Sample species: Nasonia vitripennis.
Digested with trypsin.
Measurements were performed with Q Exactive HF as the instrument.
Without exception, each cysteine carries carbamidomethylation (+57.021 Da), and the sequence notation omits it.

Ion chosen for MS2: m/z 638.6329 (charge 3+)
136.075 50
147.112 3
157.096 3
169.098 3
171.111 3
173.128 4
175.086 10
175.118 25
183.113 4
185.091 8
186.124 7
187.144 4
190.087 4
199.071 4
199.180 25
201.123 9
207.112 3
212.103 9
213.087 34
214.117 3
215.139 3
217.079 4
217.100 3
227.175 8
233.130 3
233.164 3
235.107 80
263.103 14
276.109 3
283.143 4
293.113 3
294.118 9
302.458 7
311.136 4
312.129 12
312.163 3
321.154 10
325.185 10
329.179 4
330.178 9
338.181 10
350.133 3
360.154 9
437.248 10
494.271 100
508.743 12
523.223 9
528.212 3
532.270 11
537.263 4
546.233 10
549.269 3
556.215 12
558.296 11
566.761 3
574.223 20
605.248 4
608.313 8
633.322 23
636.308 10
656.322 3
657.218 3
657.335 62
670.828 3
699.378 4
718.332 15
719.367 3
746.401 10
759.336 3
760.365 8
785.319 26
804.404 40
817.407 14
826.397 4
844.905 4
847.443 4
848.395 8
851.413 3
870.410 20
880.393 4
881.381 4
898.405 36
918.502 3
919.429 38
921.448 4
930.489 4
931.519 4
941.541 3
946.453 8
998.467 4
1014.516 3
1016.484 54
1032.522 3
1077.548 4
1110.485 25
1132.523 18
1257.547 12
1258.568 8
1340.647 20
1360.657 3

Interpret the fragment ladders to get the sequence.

With m/z 638.6329 and charge 3+, the precursor has a neutral mass of 1912.877 Da.

y-ion ladder, read starting at the C-terminus, from H2O plus a proton (19.018):
y1 175.118: +156.100 = R
y2 338.181: +163.063 = Y
y3 437.248: +99.067 = V
y4 494.271: +57.023 = G
y5 657.335: +163.064 = Y
y6 804.404: +147.069 = F
y7 919.429: +115.025 = D
y8 1016.484: +97.055 = P
y 1340.647: +324.163 = an unread stretch
From the last y ion up to MH+: 573.24 = an unread stretch

b series | from N-terminus | start H+ (1.007):
b2 263.103: +262.096 = a gap that fits D + F, or M + M (order open)
b3 350.133: +87.030 = S
b5 574.223: +224.090 = a gap that fits H + S (order open)
b7 785.319: +211.096 = a gap that fits N + P (order open)
b8 898.405: +113.086 = L/I
b10 1110.485: +212.080 = a gap that fits D + P (order open)
b11 1257.547: +147.062 = F

Combined: <262.096>S<224.090><211.096>LPDFYGVYR. These steps give only the mass of each gap. L stands for leucine or isoleucine, which have the same mass.

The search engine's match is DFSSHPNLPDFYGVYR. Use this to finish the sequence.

262.096: DF, 262.095 by calculation
224.090: SH, 224.091 by calculation
211.096: PN, 211.096 by calculation
Calculated mass 1912.874 Da; observed 1912.877 Da.

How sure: very high, 99%
Labelled peaks: 175.118: y1+ +R, 338.181: y2+ +Y, 437.248: y3+ +V, 494.271: y4+ +G, 657.335: y5+ +Y, 804.404: y6+ +F, 919.429: y7+ +D, 1016.484: y8+ +P, 508.743: y8++, 1340.647: y11+ +PNL, 670.828: y11++, 826.397: y14++ +SSH, 263.103: b2+ +DF, 350.133: b3+ +S, 574.223: b5+ +SH, 785.319: b7+ +PN, 898.405: b8+ +L, 1110.485: b10+ +PD, 1257.547: b11+ +F, 321.154: y2-NH3+, 998.467: y8-H2O+, 556.215: b5-H2O+, 880.393: b8-H2O+, 881.381: b8-NH3+, 235.107: a2+, 546.233: a5+, 870.410: a8+, 157.096: internal GV, 185.091: internal PD-CO, 212.103: internal PN, 213.087: internal PD, 283.143: internal FY-CO, 294.118: internal SSH-H2O, 311.136: internal FY, 312.129: internal SSH, 325.185: internal PNL, 360.154: internal PDF, 537.263: internal PNLPD, 136.075: imm. Y